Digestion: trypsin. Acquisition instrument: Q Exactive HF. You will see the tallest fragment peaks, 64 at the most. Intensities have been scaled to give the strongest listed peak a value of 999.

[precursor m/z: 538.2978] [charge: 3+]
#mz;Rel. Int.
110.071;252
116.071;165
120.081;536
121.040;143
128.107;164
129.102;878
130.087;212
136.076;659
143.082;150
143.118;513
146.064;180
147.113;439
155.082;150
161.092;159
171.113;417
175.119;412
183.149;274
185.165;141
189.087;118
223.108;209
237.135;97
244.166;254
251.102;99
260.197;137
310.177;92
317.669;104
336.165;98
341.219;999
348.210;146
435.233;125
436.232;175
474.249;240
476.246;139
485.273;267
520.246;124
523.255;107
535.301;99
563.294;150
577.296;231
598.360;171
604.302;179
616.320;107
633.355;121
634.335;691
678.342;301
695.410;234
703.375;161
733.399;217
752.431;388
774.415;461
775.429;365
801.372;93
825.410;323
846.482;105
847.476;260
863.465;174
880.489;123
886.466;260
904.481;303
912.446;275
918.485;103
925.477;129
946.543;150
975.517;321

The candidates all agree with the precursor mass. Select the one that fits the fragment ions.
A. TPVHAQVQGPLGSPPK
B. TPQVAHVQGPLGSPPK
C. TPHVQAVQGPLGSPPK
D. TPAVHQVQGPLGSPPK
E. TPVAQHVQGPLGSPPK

It is C, TPHVQAVQGPLGSPPK. Matched b and y ions stand at 15 for A, 14 for B, 17 for C, 14 for D and 14 for E.

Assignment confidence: 0.99
What each peak is:
| m/z | ion |
|---|---|
| 110.071 | Imm-H |
| 129.102 | y1-H2O |
| 130.087 | y1-NH3 |
| 147.113 | y1 |
| 171.113 | y3++ |
| 244.166 | y2 |
| 317.669 | b6++ |
| 336.165 | b3 |
| 341.219 | y3 |
| 348.210 | y7++ |
| 435.233 | b4 |
| 436.232 | internal HVQA |
| 485.273 | y5 |
| 535.301 | a5 |
| 563.294 | b5 |
| 598.360 | y6 |
| 616.320 | b6-H2O |
| 634.335 | b6 |
| 695.410 | y7 |
| 733.399 | b7 |
| 752.431 | y8 |
| 863.465 | y9-NH3 |
| 880.489 | y9 |
| 918.485 | b9 |